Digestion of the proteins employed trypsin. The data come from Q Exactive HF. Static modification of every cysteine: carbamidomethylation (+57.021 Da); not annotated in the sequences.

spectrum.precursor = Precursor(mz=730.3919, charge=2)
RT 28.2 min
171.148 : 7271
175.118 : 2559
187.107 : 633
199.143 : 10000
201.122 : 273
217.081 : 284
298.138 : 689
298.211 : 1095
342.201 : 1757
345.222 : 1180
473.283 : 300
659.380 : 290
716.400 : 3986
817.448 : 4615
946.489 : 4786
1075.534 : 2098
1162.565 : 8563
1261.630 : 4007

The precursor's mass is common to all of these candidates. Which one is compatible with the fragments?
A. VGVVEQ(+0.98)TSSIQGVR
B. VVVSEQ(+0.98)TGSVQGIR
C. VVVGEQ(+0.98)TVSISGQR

B - VVVSEQ(+0.98)TGSVQGIR. Per candidate, the matched b and y ions number 2 for A, 12 for B and 5 for C.

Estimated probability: 99%
Ion assignments: {"y1": 175.12, "y3": 345.22, "y4": 473.28, "y6": 659.38, "y7": 716.40, "y8": 817.45, "y9": 946.49, "y10": 1075.53, "y11": 1162.57, "y12": 1261.63, "b2": 199.14, "b3": 298.21, "a2": 171.15, "internal-VS": 187.11, "internal-SE": 217.08}